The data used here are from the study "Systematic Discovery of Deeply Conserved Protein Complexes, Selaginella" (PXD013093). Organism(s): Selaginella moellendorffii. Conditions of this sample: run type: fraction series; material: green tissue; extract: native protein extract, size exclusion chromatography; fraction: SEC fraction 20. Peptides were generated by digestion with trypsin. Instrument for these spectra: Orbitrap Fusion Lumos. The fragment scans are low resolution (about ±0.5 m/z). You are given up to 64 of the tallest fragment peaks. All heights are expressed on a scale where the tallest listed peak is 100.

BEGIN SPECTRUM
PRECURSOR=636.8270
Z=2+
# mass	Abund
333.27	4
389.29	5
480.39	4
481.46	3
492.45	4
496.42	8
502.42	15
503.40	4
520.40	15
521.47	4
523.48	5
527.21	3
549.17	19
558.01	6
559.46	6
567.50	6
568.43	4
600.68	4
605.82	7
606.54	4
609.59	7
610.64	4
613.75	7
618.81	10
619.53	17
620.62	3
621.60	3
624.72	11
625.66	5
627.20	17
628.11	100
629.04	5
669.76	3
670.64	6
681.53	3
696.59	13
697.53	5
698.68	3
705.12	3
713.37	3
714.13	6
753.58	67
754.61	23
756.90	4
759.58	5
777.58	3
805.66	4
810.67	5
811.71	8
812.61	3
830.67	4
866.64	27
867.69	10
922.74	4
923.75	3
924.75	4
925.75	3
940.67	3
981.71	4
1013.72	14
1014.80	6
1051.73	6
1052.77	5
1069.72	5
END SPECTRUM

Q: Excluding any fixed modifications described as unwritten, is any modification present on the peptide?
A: No.

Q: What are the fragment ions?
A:
333.27	y3 +EGK
496.42	y4 +Y
609.59	y5 +L
696.59	y6 +S
753.58	y7 +G
866.64	y8 +L
1013.72	y9 +F
520.40	b5
777.58	b8 +GSL
940.67	b9 +Y
1069.72	b10 +E
549.17	y10-18(2+)
389.29	b4-18
502.42	b5-18
559.46	b6-18
759.58	b8-18
1051.73	b10-18
492.45	a5
628.11	precursor-18(2+)
503.40	b5-18 M+1
521.47	b5 M+1
697.53	y6 M+1
754.61	y7 M+1
867.69	y8 M+1
1014.80	y9 M+1

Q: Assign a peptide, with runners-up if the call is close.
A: TGTFLGSLYEGK
Est. probability: 99%

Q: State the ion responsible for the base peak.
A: m/z 628.11 is precursor-18(2+): the whole peptide after loss of water.

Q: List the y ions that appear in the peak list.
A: y3, y4, y5, y6, y7, y8 and y9.

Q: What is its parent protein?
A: Ribonuclease (SELMODRAFT_165776, D8QXD4), residues 626 to 637; the same sequence is also encoded elsewhere (other genes: 1).

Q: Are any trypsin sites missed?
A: It has none.